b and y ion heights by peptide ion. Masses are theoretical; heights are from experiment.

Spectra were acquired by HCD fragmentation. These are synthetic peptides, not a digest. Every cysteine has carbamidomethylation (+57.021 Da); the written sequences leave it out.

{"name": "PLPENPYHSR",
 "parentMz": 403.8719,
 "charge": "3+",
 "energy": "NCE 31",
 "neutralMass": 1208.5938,
 "ions": [[175.119, 18, "y1"], [200.109, 4, "y3^2+"], [211.144, 26, "b2"], [262.151, 16, "y2"], [330.167, 20, "y5^2+"], [387.188, 12, "y6^2+"], [399.210, 39, "y3"], [437.239, 3, "b4"], [451.709, 5, "y7^2+"], [500.236, 53, "y8^2+"], [551.282, 10, "b5"], [556.778, 6, "y9^2+"], [562.273, 18, "y4"], [659.326, 100, "y5"], [773.369, 71, "y6"], [902.411, 41, "y7"]]}

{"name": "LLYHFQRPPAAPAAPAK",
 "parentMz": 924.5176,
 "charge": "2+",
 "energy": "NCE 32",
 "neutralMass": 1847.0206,
 "ions": [[147.113, 21, "y1"], [218.150, 20, "y2"], [227.175, 12, "b2"], [315.203, 100, "y3"], [386.240, 20, "y4"], [527.298, 9, "b4"], [554.330, 27, "y6"], [612.338, 8, "b10^2+"], [625.367, 6, "y7"], [647.856, 32, "b11^2+"], [661.372, 6, "y13^2+"], [674.366, 15, "b5"], [696.404, 8, "y8"], [729.902, 23, "y14^2+"], [731.901, 33, "b13^2+"], [767.420, 32, "b14^2+"], [802.425, 5, "b6"], [811.434, 14, "y15^2+"], [851.465, 7, "b16^2+"], [890.509, 21, "y10"], [958.526, 31, "b7"], [1046.611, 15, "y11"], [1174.669, 16, "y12"], [1223.668, 7, "b10"], [1294.705, 37, "b11"], [1321.738, 28, "y13"], [1458.796, 11, "y14"], [1462.795, 17, "b13"], [1533.833, 62, "b14"]]}

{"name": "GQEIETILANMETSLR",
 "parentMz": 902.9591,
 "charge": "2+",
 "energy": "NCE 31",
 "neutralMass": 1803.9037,
 "ions": [[175.119, 5, "y1"], [186.087, 27, "b2"], [288.203, 1, "y2"], [315.130, 43, "b3"], [375.235, 4, "y3"], [428.214, 11, "b4"], [476.283, 10, "y4"], [557.257, 5, "b5"], [605.325, 8, "y5"], [658.304, 7, "b6"], [736.366, 14, "y6"], [771.388, 8, "b7"], [850.409, 36, "y7"], [884.472, 4, "b8"], [921.446, 73, "y8"], [955.509, 1, "b9"], [1034.530, 100, "y9"], [1147.614, 29, "y10"], [1248.662, 41, "y11"], [1377.704, 42, "y12"], [1490.788, 10, "y13"], [1619.831, 5, "y14"]]}

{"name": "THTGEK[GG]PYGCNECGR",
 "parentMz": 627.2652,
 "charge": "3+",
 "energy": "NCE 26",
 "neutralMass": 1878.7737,
 "ions": [[239.114, 62, "b2"], [340.162, 9, "b3"], [384.685, 10, "b6^2+"], [392.171, 10, "y3"], [514.743, 18, "b8^2+"], [543.254, 20, "b9^2+"], [556.716, 44, "y9^2+"], [635.257, 21, "y5"], [677.785, 12, "y10^2+"], [768.363, 27, "b6"], [770.817, 21, "y12^2+"], [795.287, 18, "y6"], [821.341, 100, "y13^2+"], [852.309, 50, "y7"], [1015.372, 12, "y8"], [1112.425, 54, "y9"]]}

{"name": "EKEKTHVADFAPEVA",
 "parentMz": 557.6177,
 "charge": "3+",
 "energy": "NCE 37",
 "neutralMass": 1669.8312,
 "ions": [[189.123, 62, "y2"], [258.145, 8, "b2"], [387.187, 12, "b3"], [415.219, 9, "y4"], [426.732, 4, "b7^2+"], [462.251, 6, "b8^2+"], [486.256, 5, "y5"], [515.282, 6, "b4"], [519.764, 55, "b9^2+"], [593.299, 49, "b10^2+"], [616.330, 6, "b5"], [628.817, 100, "b11^2+"], [633.324, 6, "y6"], [677.344, 10, "b12^2+"], [741.865, 11, "b13^2+"], [753.389, 10, "b6"], [852.457, 13, "b7"], [923.495, 8, "b8"], [1038.521, 11, "b9"], [1185.590, 10, "b10"], [1256.627, 42, "b11"]]}

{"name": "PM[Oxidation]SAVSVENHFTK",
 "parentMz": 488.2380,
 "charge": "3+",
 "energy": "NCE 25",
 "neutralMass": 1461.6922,
 "ions": [[147.113, 20, "y1"], [245.095, 40, "b2"], [248.160, 20, "y2"], [323.669, 20, "y5^2+"], [388.190, 20, "y6^2+"], [395.229, 20, "y3"], [403.165, 30, "b4"], [437.725, 20, "y7^2+"], [481.241, 30, "y8^2+"], [502.233, 30, "b5"], [530.775, 10, "y9^2+"], [532.288, 20, "y4"], [534.743, 30, "b10^2+"], [589.265, 60, "b6"], [608.277, 20, "b11^2+"], [609.809, 80, "y11^2+"], [646.331, 50, "y5"], [658.801, 20, "b12^2+"], [683.327, 40, "y12^2+"], [688.333, 10, "b7"], [775.373, 100, "y6"], [874.442, 20, "y7"], [961.474, 40, "y8"]]}

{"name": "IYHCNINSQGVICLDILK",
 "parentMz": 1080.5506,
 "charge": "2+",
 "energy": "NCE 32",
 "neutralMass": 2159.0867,
 "ions": [[147.113, 29, "y1"], [260.197, 42, "y2"], [373.281, 27, "y3"], [414.214, 100, "b3"], [488.308, 33, "y4"], [574.244, 27, "b4"], [594.267, 16, "b10^2+"], [601.392, 23, "y5"], [643.801, 12, "b11^2+"], [688.287, 44, "b5"], [700.343, 7, "b12^2+"], [761.423, 62, "y6"], [780.358, 5, "b13^2+"], [801.371, 51, "b6"], [874.507, 46, "y7"], [894.414, 11, "b15^2+"], [915.414, 28, "b7"], [942.477, 95, "y16^2+"], [973.575, 4, "y8"], [1002.446, 12, "b8"], [1024.009, 18, "y17^2+"], [1030.597, 35, "y9"], [1130.505, 23, "b9"], [1158.655, 11, "y10"], [1187.526, 23, "b10"], [1245.687, 29, "y11"], [1286.595, 49, "b11"], [1359.730, 62, "y12"], [1399.679, 33, "b12"], [1472.814, 13, "y13"], [1559.709, 6, "b13"], [1586.857, 27, "y14"], [1672.793, 6, "b14"], [1746.888, 33, "y15"], [1787.820, 16, "b15"], [1900.904, 5, "b16"]]}

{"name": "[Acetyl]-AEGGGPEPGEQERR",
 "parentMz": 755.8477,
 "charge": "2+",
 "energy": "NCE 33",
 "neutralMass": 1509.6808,
 "ions": [[175.119, 20, "y1"], [243.098, 7, "b2"], [300.119, 11, "b3"], [331.220, 13, "y2"], [357.140, 12, "b4"], [414.162, 13, "b5"], [436.223, 100, "y7^2+"], [460.263, 1, "y3"], [549.270, 11, "y9^2+"], [577.781, 9, "y10^2+"], [588.321, 6, "y4"], [606.292, 9, "y11^2+"], [634.803, 55, "y12^2+"], [640.257, 2, "b7"], [699.324, 6, "y13^2+"], [717.364, 1, "y5"], [774.385, 2, "y6"], [871.438, 10, "y7"], [1000.481, 1, "y8"], [1097.533, 2, "y9"], [1336.576, 4, "b13"]]}